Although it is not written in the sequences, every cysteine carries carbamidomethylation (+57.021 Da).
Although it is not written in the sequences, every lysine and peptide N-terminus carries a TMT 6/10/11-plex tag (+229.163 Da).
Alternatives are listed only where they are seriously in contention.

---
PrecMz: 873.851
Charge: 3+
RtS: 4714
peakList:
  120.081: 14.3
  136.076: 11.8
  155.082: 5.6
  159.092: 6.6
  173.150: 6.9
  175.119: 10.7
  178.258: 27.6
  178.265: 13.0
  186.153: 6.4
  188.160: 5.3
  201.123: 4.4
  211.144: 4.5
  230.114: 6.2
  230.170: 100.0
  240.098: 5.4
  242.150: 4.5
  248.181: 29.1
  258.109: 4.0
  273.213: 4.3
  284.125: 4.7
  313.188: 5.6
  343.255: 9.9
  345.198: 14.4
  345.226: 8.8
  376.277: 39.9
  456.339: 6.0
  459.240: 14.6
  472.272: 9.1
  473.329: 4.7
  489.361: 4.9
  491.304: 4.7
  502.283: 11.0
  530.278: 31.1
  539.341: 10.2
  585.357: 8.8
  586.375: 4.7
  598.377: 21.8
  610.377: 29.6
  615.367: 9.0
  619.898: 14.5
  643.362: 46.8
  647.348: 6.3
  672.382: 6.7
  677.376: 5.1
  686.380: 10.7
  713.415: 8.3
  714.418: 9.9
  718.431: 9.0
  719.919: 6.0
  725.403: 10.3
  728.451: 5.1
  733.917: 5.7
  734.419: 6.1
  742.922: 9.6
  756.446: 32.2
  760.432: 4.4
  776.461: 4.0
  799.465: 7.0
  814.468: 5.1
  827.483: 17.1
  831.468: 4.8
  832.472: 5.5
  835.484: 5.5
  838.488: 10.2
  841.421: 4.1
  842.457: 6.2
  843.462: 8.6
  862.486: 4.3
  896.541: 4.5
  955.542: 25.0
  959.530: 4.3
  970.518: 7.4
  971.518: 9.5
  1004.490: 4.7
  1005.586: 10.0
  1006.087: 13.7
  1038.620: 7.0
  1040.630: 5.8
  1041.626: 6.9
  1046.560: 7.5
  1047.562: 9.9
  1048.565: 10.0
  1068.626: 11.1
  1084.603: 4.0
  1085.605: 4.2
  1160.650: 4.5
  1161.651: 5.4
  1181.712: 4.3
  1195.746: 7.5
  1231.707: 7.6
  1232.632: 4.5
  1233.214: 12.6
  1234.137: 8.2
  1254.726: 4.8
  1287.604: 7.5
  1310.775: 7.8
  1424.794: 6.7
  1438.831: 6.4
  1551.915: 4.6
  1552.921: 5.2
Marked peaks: 376.277 y1; 539.341 y2; 610.377 y3; 725.403 y4; 838.488 y5; 1195.746 y6; 598.377 y6(2+); 1310.775 y7; 1438.831 y8; 719.919 y8(2+); 1551.915 y9; 776.461 y9(2+); 345.198 b1; 459.240 b2; 530.278 b3; 643.362 b4; 756.446 b5; 827.483 b6; 955.542 b7; 1068.626 b8; 1181.712 b9; 1424.794 b11; 1005.586 b14(2+); 502.283 a3; 615.367 a4; 728.451 a5; 1040.630 a8; 313.188 int. LAQ; 586.375 int. DKL; 136.076 imm Y; 230.170 cleaved tag; 1006.087 b14(2+) 13C; 1041.626 a8 13C; 1552.921 y9 13C
Call: DNALLAQLIQDKLDAYK [very strong]
Modifications: only the fixed ones | Matched intensity: 53% | Bond coverage: 16 of 16 | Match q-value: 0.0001 | Source protein: Syntaxin-binding protein 1 (Stxbp1, A0A8C2MVK9) | Residues: 197-213 | Neutral mass: 2618.531 Da | Stretches of unproven order: none

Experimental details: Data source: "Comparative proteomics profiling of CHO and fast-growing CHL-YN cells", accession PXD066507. The sample material stems from Cricetulus griseus. Experimental condition: tmt channels: CHO-K1-IgG cells, CHL-YN-IgG cells, lung tissue (triplicates); fraction: 24. Digestion was done with trypsin. Spectra were recorded on Orbitrap Fusion Lumos using HCD fragmentation.